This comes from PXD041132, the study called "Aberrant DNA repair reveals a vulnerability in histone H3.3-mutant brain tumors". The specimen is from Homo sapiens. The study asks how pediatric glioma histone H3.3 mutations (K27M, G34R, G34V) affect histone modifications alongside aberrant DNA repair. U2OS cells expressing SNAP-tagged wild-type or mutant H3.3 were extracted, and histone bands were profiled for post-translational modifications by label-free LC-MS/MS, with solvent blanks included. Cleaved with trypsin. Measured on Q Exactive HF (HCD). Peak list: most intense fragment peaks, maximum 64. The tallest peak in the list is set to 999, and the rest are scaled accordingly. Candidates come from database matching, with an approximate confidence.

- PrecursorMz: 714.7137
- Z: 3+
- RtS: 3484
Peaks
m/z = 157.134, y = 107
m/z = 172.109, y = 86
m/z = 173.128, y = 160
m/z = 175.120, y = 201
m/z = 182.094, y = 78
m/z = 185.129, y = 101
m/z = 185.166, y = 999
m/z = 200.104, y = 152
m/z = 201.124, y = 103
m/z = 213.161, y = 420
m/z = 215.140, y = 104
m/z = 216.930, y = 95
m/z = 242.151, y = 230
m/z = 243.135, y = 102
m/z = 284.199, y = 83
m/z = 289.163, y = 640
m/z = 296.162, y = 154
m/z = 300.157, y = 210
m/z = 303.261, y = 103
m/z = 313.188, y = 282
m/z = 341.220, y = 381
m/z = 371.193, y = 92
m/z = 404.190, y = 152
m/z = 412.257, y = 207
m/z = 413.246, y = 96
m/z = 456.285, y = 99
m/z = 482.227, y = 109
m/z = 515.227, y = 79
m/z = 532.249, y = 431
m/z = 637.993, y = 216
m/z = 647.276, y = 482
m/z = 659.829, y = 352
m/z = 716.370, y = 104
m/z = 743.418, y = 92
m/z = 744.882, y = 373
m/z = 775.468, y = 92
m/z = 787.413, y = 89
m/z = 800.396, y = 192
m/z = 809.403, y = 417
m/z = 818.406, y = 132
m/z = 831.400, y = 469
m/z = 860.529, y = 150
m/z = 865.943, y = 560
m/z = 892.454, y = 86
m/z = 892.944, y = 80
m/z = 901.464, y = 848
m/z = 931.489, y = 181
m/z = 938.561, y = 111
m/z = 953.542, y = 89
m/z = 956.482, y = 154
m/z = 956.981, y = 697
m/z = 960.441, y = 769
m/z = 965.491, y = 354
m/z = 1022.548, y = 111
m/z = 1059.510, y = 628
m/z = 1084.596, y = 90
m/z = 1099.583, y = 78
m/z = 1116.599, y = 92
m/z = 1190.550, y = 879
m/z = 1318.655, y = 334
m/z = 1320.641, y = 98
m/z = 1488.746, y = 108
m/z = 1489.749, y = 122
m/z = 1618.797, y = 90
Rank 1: VLQALEGLKMVEK(+56.03)DQDGGR
Confidence in the match: 0.90
Other possibilities: none in contention
PTMs: propionylation on K13; Molecular formula: C91H156N26O31S; Backbone bonds with an ion: 16 of 18; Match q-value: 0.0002; Protein's organism: Homo sapiens; Order not fixed by the main ion series: V1-L2
Labelled peaks: y1 +R (175.120); y3 +GG (289.163); y4 +D (404.190); y5 +Q (532.249); y6 +D (647.276); y7 +K(+56.03) (831.400); y8 +E (960.441); y9 +V (1059.510); y10 +M (1190.550); y11 +K (1318.655); y11++ (659.829); y12++ +L (716.370); y13 +G (1488.746); y13++ (744.882); y14++ +E (809.403); y15++ +L (865.943); y16++ +A (901.464); y17++ +Q (965.491); b2 +VL (213.161); b3 +Q (341.220); b4 +A (412.257); y5-NH3 (515.227); y14-H2O++ (800.396); y16-H2O++ (892.454); y16-NH3++ (892.944); y17-H2O++ (956.482); y17-NH3++ (956.981); a2 (185.166); int. AL-CO (157.134); int. QA-CO (172.109); int. AL (185.129); int. QA (200.104); int. LE-CO (215.140); int. LQ (242.151); int. LE (243.135); int. K(+56.03)D (300.157); int. LQA (313.188); int. ALEG (371.193); y13 13C (1489.749)